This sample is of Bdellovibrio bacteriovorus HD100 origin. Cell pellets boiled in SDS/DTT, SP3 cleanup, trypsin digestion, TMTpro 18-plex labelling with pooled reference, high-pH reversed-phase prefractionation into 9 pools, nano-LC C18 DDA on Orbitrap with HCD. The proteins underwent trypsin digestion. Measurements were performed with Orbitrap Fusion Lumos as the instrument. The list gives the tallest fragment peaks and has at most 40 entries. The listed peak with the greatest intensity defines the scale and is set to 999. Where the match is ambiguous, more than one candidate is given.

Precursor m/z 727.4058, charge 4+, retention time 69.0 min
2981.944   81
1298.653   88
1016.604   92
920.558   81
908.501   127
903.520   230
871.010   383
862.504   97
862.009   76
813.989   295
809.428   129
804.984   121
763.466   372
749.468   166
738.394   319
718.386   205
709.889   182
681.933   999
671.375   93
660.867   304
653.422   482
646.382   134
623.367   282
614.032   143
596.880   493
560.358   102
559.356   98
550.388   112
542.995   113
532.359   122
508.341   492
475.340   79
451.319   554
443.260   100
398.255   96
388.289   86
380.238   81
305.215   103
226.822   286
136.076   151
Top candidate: [TMTpro]-K[TMTpro]VLNELGYTNVEEADDGK[TMTpro]
Probability: 0.99
Alternative assignments: none
Molecular formula: C109[13C]21H211N25[15N]6O42
Monoisotopic mass: 2905.5855 Da
Explained intensity: 65%
Bond coverage: 13 of 17
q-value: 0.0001
Source protein: Chemotaxis protein CheY (cheY, Q6MM23)
Residues: 36-53
Matched peaks:
2981.944   81 [none]
1298.653   88 [none]
1016.604   92 [none]
920.558   81 [none]
908.501   127 [none]
903.520   230 [none]
871.010   383 [b10++]
862.504   97 [b10-NH3++]
862.009   76 [b10-H2O++]
813.989   295 [b9++]
809.428   129 [y5]
804.984   121 [b9-H2O++]
763.466   372 [b8++]
749.468   166 [none]
738.394   319 [y4]
718.386   205 [none]
709.889   182 [none]
681.933   999 [b7++]
671.375   93 [none]
660.867   304 [none]
653.422   482 [b6++]
646.382   134 [none]
623.367   282 [y3]
614.032   143 [none]
596.880   493 [b5++]
560.358   102 [none]
559.356   98 [none]
550.388   112 [none]
542.995   113 [none]
532.359   122 [b4++]
508.341   492 [y2]
475.340   79 [b3++]
451.319   554 [y1]
443.260   100 [none]
398.255   96 [none]
388.289   86 [none]
380.238   81 [none]
305.215   103 [tag ion]
226.822   286 [none]
136.076   151 [imm. Y]